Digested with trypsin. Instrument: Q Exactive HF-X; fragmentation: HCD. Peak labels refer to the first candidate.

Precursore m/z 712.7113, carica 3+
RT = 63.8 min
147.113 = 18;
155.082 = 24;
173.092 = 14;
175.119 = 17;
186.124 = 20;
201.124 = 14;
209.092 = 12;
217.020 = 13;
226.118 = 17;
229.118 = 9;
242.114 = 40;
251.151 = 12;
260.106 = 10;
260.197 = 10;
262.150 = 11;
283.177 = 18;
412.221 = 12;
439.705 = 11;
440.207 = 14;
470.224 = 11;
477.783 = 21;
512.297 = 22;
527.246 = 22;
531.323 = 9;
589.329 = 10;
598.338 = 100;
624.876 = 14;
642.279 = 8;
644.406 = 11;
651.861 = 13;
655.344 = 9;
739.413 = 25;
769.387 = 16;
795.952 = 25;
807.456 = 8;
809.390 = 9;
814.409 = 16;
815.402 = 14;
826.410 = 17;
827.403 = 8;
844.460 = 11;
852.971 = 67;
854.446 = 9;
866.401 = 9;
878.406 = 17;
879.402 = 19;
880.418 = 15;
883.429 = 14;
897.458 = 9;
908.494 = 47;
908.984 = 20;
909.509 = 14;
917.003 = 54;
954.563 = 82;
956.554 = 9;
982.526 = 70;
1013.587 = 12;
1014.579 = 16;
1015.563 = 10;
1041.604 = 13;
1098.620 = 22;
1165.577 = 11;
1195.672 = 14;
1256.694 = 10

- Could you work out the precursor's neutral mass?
  By the relation M = (m/z − 1.00728) × 3, M is 2135.112 Da.

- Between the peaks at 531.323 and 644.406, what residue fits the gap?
  gap=113.083; residue=leucine or isoleucine (L/I); residue mass=113.084

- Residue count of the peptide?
  Length: 18 residues.

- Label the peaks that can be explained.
  b2-H2O = 155.082, b2 = 173.092, y1 = 175.119, y4 = 531.323, y10++ = 624.876, y5 = 644.406, y12++ = 739.413, y13++ = 795.952, y14-NH3++ = 844.460, y14++ = 852.971, y15-NH3++ = 908.494, y15++ = 917.003, y16++ = 982.526

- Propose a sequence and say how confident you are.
  ATMQNLNDRLATYLEKVR, high

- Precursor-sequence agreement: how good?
  The calculated m/z comes out at 712.7125, for an error of -1.7 ppm.

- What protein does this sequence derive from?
  Keratin, type I cytoskeletal 23 (Krt23, Q99PS0), residues 74 to 91.

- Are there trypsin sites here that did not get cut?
  Yes: after R9 and K16 (2 in all).

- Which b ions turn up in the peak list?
  b2.